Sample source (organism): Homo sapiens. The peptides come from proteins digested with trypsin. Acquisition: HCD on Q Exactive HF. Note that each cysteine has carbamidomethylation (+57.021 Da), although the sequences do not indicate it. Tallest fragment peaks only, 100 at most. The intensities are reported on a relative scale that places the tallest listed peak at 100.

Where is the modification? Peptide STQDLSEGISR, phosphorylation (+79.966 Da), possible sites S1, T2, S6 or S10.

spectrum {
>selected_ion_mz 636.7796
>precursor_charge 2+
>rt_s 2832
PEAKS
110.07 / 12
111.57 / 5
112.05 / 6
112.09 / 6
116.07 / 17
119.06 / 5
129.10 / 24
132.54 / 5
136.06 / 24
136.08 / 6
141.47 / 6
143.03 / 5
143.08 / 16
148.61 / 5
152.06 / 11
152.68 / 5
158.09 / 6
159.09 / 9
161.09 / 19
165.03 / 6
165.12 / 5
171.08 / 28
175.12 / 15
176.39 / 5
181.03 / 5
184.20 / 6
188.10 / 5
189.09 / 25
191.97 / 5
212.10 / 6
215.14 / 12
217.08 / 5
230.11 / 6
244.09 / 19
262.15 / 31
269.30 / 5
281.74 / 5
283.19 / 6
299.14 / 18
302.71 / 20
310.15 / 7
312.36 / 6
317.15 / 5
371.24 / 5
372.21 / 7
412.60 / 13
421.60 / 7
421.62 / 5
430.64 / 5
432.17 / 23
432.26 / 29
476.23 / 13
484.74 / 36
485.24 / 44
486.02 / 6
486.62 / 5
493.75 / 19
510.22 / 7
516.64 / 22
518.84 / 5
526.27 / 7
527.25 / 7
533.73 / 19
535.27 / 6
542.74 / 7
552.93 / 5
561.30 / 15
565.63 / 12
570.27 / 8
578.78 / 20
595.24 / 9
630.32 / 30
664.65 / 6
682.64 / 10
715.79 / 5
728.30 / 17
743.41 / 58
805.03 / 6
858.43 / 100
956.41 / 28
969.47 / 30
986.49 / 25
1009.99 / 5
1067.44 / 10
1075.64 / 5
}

It is on S6, making the peptide STQDLS(ph)EGISR. Placement on S6 fits b2 at 189.09, b4 at 432.17 and y8 at 956.41; placement on T2 does not. The evidence from y2 at 262.15, y4 at 432.26 and y5 at 561.30 fits S6 and not S10. For b2 at 189.09, b4 at 432.17 and y8 at 956.41, S6 gives a match and placement on S1 gives none.

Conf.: confident
Identified fragments: 112.09 [imm(R-NH3)] | 158.09 [y1-NH3] | 161.09 [a2] | 171.08 [b2-H2O] | 175.12 [y1] | 189.09 [b2] | 212.10 [internal TQ-H2O] | 230.11 [internal TQ] | 244.09 [internal QD] | 262.15 [y2] | 299.14 [b3-H2O] | 317.15 [b3] | 372.21 [y7-H3PO4^2] | 432.17 [b4] | 432.26 [y4] | 493.75 [y9-H3PO4^2] | 527.25 [b5-H2O] | 533.73 [y9-H2O^2] | 542.74 [y9^2] | 561.30 [y5] | 630.32 [y6-H3PO4] | 728.30 [y6] | 743.41 [y7-H3PO4] | 858.43 [y8-H3PO4] | 956.41 [y8] | 986.49 [y9-H3PO4] | 1067.44 [y9-NH3]